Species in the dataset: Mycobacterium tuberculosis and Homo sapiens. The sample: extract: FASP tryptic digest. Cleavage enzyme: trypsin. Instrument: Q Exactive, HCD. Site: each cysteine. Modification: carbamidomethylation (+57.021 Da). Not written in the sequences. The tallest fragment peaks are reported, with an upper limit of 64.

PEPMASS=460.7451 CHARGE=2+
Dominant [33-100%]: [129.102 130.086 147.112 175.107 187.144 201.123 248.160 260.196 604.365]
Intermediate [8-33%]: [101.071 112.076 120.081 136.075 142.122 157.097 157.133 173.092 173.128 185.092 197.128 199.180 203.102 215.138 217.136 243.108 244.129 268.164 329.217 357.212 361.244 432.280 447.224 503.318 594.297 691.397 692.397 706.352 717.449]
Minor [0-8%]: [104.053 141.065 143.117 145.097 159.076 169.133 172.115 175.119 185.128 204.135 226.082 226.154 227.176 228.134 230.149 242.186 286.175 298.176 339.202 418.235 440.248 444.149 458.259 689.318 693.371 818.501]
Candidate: no reliable match
Observed mass: 919.476 Da